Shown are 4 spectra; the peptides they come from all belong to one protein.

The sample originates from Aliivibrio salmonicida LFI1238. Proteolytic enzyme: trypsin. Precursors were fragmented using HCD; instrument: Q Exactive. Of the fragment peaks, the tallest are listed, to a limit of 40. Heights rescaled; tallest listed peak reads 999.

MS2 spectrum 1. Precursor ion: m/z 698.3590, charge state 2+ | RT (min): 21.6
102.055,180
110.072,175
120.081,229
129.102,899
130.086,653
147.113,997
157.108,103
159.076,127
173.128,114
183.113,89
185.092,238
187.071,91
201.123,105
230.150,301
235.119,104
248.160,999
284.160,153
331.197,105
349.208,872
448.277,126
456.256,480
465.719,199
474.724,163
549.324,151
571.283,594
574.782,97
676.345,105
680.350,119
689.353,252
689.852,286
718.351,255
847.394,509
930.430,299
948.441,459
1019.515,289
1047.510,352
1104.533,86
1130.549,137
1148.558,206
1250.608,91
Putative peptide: RLADDFETVTTK (very strong)
Fragment annotation: imm E 102.06; imm F 120.08; y1-H2O 129.10; y1-NH3 130.09; y1 147.11; internal AD-CO 159.08; internal TV-CO 173.13; internal TV-H2O 183.11; internal AD 187.07; internal TV 201.12; y2-H2O 230.15; y2 248.16; y3-H2O 331.20; y3 349.21; y4 448.28; b4 456.26; b8-H2O++ 465.72; b8++ 474.72; y5 549.32; b5 571.28; b10++ 574.78; precursor-H2O++ 689.35; precursor-NH3++ 689.85; b6 718.35; b7 847.39; b8-H2O 930.43; b8 948.44; a9 1019.52; b9 1047.51; b10-H2O 1130.55; b10 1148.56

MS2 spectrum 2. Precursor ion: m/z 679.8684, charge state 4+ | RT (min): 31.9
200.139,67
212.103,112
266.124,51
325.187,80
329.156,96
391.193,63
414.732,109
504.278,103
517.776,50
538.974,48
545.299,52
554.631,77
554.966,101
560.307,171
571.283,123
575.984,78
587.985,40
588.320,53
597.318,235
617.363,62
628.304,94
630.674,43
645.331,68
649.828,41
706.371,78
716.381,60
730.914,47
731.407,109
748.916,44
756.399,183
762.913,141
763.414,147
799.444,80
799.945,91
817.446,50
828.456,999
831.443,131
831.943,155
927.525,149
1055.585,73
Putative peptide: RGDLEGKPGQM(ox)LLLHQVPNILSER (very strong)
Fragment annotation: internal PN 212.10; internal HQ 266.12; internal QVP 325.19; b3 329.16; y3 391.19; y7++ 414.73; y4 504.28; b15+++ 554.63; b15+++ 13C 554.97; b5 571.28; b16+++ 597.32; y5 617.36; b6 628.30; b12++ 649.83; b13++ 706.37; y6 731.41; b7 756.40; b14++ 762.91; b14++ 13C 763.41; y7 828.46; b15++ 831.44; b15++ 13C 831.94; y8 927.53; y9 1055.59

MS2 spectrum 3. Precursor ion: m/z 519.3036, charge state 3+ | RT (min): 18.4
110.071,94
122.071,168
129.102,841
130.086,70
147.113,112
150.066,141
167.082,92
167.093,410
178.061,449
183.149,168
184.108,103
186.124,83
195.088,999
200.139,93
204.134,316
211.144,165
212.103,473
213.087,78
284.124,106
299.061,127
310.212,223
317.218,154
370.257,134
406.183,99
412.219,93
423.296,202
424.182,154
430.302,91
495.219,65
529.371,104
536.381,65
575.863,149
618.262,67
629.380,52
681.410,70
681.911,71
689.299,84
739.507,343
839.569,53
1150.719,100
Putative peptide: GHPNPDAKPIVLIGK (very strong)
Fragment annotation: imm H 110.07; y1-H2O 129.10; y1-NH3 130.09; y1 147.11; a2 167.09; internal PI-CO 183.15; internal PN-CO 184.11; y2-H2O 186.12; b2 195.09; internal AK 200.14; y2 204.13; internal PI 211.14; internal PN 212.10; internal PD 213.09; internal PDA 284.12; internal PIV 310.21; y3 317.22; y7++ 370.26; b4 406.18; internal PDAK 412.22; internal PIVL 423.30; internal PNPD 424.18; y4 430.30; internal PNPDA 495.22; y5 529.37; internal PIVLI 536.38; y11++ 575.86; b6 618.26; y13++ 681.41; y13++ 13C 681.91; b7 689.30; y7 739.51; y11 1150.72

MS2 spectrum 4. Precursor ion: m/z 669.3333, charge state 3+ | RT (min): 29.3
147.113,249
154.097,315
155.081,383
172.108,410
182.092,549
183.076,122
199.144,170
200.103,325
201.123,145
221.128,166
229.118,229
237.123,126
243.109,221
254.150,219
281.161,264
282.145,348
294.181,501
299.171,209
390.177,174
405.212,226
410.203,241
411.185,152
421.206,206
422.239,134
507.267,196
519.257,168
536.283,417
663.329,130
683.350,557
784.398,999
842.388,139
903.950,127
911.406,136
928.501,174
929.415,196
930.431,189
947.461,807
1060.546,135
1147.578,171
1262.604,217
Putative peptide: QAVESTKDSLYTFNQFK (very strong)
Fragment annotation: y1 147.11; a2 172.11; b2-H2O 182.09; b2-NH3 183.08; b2 200.10; internal SL 201.12; internal VE 229.12; internal NQ 243.11; b3-H2O 281.16; b3-NH3 282.15; y2 294.18; b3 299.17; internal FNQ 390.18; y3-NH3 405.21; b4-H2O 410.20; b4-NH3 411.19; b8-H2O++ 421.21; y3 422.24; y4-NH3 519.26; y4 536.28; precursor-H2O+++ 663.33; y5 683.35; y6 784.40; b8-NH3 842.39; y15++ 903.95; b9-NH3 929.42; y7 947.46; y8 1060.55; y9 1147.58; y10 1262.60

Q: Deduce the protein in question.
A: Probable cytosol aminopeptidase (pepA, B6EMT2).

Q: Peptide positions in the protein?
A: RGDLEGKPGQMLLLHQVPNILSER (49-72), QAVESTKDSLYTFNQFK (128-144), RLADDFETVTTK (209-220), GHPNPDAKPIVLIGK (255-269).

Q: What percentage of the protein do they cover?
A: Covered: 68 of 502 residues = 14%.